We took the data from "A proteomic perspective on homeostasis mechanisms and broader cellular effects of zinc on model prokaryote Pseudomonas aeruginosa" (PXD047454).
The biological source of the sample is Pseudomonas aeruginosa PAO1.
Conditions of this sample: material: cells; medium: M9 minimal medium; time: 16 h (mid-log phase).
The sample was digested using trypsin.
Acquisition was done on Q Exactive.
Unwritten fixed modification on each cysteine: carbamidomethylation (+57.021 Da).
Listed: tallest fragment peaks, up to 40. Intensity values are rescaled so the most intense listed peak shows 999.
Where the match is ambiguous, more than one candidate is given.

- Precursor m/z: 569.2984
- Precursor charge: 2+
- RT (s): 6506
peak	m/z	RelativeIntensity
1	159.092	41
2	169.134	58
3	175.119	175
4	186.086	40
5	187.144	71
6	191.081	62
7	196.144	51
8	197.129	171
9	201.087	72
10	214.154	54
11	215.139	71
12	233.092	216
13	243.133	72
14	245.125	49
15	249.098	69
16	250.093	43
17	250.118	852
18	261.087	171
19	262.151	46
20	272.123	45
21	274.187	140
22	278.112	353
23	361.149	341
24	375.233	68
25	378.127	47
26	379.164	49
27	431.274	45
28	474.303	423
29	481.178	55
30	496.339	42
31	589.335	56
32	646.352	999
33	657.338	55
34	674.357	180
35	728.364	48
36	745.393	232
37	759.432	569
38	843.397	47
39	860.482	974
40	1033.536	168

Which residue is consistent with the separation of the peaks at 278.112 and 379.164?
Delta = 101.052; match: threonine (T) (residue mass 101.048).

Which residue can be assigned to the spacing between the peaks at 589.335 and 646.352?
Peak-to-peak difference 57.017; matches glycine (G), residue mass 57.021.

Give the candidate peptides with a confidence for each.
* NYTIGDVISR: 0.99

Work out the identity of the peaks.
646.352: y6
860.482: y8
250.118: a2
759.432: y7
474.303: y4
278.112: b2
361.149: b3-18
175.119: y1
197.129: internal TI-18
261.087: b2-17
215.139: internal TI
187.144: internal TI-28
375.233: y3
589.335: y5
379.164: b3
245.125: y2-17
262.151: y2
272.123: internal GDV

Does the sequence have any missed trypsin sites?
No site was missed.

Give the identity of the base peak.
For m/z 646.352, the assignment is y6: the last 6 residues (GDVISR), charge 1+.

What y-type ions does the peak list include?
y1, y2, y3, y4, y5, y6, y7 and y8.